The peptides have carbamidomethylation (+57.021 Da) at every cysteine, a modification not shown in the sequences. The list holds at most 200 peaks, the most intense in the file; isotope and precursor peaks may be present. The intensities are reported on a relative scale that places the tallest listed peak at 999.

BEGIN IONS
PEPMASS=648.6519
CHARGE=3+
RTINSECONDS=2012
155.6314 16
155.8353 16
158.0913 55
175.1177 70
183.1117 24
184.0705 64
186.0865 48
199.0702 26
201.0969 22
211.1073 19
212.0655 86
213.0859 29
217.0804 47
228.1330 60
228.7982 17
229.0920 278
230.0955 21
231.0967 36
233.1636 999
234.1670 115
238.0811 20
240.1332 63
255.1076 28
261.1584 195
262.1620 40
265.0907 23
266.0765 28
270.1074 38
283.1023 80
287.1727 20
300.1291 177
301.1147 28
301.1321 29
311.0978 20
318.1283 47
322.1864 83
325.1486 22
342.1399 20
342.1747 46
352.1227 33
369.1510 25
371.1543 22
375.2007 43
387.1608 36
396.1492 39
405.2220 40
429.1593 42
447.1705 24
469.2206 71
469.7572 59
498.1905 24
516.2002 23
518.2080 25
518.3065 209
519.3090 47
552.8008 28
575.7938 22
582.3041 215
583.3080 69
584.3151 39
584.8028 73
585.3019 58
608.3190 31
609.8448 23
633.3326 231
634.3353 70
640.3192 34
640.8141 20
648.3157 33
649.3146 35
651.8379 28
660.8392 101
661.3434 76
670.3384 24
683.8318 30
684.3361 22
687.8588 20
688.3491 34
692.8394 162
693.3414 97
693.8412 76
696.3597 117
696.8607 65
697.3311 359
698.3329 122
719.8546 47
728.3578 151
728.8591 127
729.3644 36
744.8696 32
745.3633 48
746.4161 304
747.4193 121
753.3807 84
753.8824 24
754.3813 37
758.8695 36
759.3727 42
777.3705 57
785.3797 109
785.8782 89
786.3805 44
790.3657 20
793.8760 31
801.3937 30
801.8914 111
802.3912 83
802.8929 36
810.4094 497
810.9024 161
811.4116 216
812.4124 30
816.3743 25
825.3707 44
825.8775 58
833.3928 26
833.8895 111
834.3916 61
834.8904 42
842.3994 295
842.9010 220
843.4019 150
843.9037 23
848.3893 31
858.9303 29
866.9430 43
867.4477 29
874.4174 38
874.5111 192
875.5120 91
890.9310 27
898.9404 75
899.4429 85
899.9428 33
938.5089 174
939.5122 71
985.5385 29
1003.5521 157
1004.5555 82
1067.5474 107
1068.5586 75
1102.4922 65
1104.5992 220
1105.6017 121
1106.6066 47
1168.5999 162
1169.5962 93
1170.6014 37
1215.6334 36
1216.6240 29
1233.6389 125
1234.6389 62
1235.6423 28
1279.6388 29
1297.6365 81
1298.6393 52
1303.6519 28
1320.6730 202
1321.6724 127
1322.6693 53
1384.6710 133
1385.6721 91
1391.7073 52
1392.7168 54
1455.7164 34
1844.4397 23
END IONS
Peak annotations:
175.12,y1
322.19,y2
469.22,y3
582.30,y4
697.33,y5
810.41,y6
938.51,y7
469.76,y7^2
1067.55,y8
1168.60,y9
584.80,y9^2
1297.64,y10
1384.67,y11
692.84,y11^2
1455.72,y12
728.36,y12^2
785.38,y13^2
842.40,y14^2
898.94,y15^2
261.16,b2
375.20,b3
158.09,y1-17
405.22,y3-64
518.31,y4-64
633.33,y5-64
746.42,y6-64
874.51,y7-64
1003.55,y8-64
1104.60,y9-64
552.80,y9-64^2
575.79,y9-18^2
1233.64,y10-64
1279.64,y10-18
640.32,y10-18^2
1320.67,y11-64
660.84,y11-64^2
683.83,y11-18^2
1391.71,y12-64
696.36,y12-64^2
753.38,y13-64^2
833.39,y14-18^2
833.89,y14-17^2
866.94,y15-64^2
233.16,a2
186.09,internal-NA
199.07,internal-SE-18
201.10,internal-NN-28
213.09,internal-ET-18
217.08,internal-SE
228.13,internal-LN
229.09,internal-NN
231.10,internal-ET
300.13,internal-NNA
318.13,internal-SET
342.17,internal-LNN
387.16,internal-NNAS
447.17,internal-SETE
230.10,internal-NN+i
234.17,a2+i
262.16,b2+i
301.13,internal-NNA+i
519.31,y4-64+i
583.31,y4+i
584.32,y4+2i
585.30,y9^2+i
634.34,y5-64+i
661.34,y11-64^2+i
684.34,y11-18^2+i
693.34,y11^2+i
693.84,y11^2+2i
696.86,y12-64^2+i
698.33,y5+i
728.86,y12^2+i
729.36,y12^2+2i
747.42,y6-64+i
753.88,y13-64^2+i
754.38,y13-64^2+2i
785.88,y13^2+i
786.38,y13^2+2i
811.41,y6+i
812.41,y6+2i
834.39,y14-17^2+i
834.89,y14-17^2+2i
842.90,y14^2+i
843.40,y14^2+2i
843.90,y14^2+3i
867.45,y15-64^2+i
875.51,y7-64+i
899.44,y15^2+i
899.94,y15^2+2i
939.51,y7+i
1004.56,y8-64+i
1068.56,y8+i
1105.60,y9-64+i
1106.61,y9-64+2i
1169.60,y9+i
1170.60,y9+2i
1234.64,y10-64+i
1235.64,y10-64+2i
1298.64,y10+i
1321.67,y11-64+i
1322.67,y11-64+2i
1385.67,y11+i
1392.72,y12-64+i
Match: FLNNASETEKIDLM[Oxidation]FR (confident, 99%)
PTMs: oxidation on M14
Mass error: -6.2 ppm
Intensity explained: 82%
Backbone bonds with an ion: 15 of 15
Taxon: Flavobacterium johnsoniae
Observed mass: 1942.934 Da
Residues the ladder does not order: none

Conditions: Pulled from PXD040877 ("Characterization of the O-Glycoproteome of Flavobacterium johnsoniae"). Species sampled: Flavobacterium johnsoniae UW101. Experimental condition: strain: UW101; material: soluble fraction; extract: SDS-PAGE gel bands, trypsin digest. For digestion, trypsin was used. Acquired on Orbitrap Fusion Lumos.